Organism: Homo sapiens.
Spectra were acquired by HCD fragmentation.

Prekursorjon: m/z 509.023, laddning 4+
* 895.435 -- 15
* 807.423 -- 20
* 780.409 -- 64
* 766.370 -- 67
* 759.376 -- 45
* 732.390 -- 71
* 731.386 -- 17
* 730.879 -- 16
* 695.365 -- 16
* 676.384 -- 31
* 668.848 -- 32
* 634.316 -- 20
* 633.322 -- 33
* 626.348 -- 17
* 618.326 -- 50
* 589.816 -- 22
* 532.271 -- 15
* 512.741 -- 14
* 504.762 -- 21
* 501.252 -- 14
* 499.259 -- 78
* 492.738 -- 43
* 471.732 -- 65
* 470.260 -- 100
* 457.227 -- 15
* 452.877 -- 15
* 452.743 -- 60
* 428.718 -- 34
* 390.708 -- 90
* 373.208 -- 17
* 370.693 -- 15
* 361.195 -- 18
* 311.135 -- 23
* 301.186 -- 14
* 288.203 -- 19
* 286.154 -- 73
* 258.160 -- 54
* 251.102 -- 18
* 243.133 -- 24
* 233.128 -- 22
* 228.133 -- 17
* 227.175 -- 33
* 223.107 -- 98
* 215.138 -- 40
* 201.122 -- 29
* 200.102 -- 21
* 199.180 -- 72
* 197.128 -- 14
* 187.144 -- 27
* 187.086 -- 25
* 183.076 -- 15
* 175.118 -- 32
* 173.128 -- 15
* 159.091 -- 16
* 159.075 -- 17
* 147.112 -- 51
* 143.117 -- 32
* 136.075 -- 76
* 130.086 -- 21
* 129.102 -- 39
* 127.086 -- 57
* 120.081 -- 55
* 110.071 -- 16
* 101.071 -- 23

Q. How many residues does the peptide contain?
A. It has 19 residues.

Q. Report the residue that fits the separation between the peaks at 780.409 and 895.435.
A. Gap of 115.026 observed, consistent with residue mass 115.027 for aspartate (D).

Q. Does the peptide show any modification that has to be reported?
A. The answer is no.

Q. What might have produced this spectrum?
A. LLEAQAATGGIIDPHRNEK (0.99)

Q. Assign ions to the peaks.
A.
147.112 → y1
780.409 → y6
390.708 → y6^2
895.435 → y7
504.762 → y8^2
589.816 → y10^2
618.326 → y11^2
668.848 → y12^2
227.175 → b2
626.348 → b6
129.102 → y1-H2O
130.086 → y1-NH3
695.365 → y13-H2O^2
730.879 → y14-H2O^2
199.180 → a2
228.133 → internal GGI
101.071 → Q immonium
110.071 → H immonium
731.386 → y14-H2O^2 13C

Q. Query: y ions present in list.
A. y1, y6, y7, y8, y10, y11 and y12.